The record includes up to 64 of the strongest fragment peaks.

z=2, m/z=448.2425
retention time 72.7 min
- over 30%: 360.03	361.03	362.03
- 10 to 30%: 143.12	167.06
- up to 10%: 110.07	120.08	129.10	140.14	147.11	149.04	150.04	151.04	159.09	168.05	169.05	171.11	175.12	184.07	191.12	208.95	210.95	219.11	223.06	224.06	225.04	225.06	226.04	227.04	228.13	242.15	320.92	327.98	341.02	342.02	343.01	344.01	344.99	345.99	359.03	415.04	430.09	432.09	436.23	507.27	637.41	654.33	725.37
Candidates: {"GLAFANFR": "fairly confident, 90%"}
Molecular formula: C42H62N12O10; Monoisotopic mass: 894.4712 Da; Cleavages seen: 5 of 7; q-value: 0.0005; Source protein: mRNA cleavage and polyadenylation factor I complex, subunit RNA15 (A0A0F7SJN8); Location: 135-142; Neutral mass: 894.470 Da; Order taken from the database: G1-L2, N6-F7
Marked peaks: 143.12: a_2, 725.37: y_6, 171.11: b_2, 654.33: y_5, 507.27: y_4, 120.08: immonium F, 242.15: b_3, 175.12: y_1, 436.23: y_3

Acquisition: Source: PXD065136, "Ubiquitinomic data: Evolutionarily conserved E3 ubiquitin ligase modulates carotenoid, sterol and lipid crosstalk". Sample species: Phaffia rhodozyma. The sample: strain: CBS 6938; material: cells; time: 12 h culture; extract: K-ε-GG ubiquitin remnant peptide enrichment. Digestion was done with trypsin. Precursors were fragmented using HCD; instrument: Q Exactive HF-X.